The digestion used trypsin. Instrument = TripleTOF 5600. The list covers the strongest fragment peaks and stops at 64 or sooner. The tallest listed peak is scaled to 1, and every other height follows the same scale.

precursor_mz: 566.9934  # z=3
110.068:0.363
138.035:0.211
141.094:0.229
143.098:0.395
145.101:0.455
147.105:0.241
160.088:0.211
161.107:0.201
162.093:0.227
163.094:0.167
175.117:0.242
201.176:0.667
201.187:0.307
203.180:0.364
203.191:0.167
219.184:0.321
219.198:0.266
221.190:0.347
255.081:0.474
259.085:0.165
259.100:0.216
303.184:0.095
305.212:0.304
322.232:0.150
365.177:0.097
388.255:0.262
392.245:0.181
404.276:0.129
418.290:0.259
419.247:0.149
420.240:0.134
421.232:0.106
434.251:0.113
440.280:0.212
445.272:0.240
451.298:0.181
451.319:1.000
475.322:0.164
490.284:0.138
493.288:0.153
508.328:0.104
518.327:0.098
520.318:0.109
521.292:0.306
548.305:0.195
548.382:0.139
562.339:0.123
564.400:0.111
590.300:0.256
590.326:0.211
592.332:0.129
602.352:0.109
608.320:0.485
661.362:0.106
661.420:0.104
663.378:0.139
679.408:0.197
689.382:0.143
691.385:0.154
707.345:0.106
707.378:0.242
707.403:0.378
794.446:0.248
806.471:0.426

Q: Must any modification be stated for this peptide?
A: Yes. Modification list: an iTRAQ 8-plex tag on the N-terminus and an iTRAQ 8-plex tag on K10.

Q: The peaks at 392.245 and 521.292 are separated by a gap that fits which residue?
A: That is a gap of 129.047, so it matches glutamate (E) (residue mass 129.043).

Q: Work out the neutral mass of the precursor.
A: Result 1697.958 Da; calc: (m/z − 1.00728) × 3.

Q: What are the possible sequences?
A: [iTRAQ8plex]-SESVVVDIDK[iTRAQ8plex]
ID confidence: confident

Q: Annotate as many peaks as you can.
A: y(1) = 451.319 | y(4) = 794.446 | b(1) = 392.245 | b(2) = 521.292 | b(3) = 608.320 | b(4) = 707.378 | b(5) = 806.471 | y(3)-H2O = 661.420 | b(3)-H2O = 590.300 | b(4)-H2O = 689.382 | a(2) = 493.288 | tag ion = 305.212

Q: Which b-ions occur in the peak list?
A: b1, b2, b3, b4 and b5.

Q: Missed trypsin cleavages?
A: Zero missed sites.

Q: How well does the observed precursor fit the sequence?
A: The error is -4.5 ppm relative to the theoretical m/z of 566.9960.

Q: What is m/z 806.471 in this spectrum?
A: The ion at m/z 806.471 is b(5), corresponding to the first 5 residues (SESVV), charge 1+.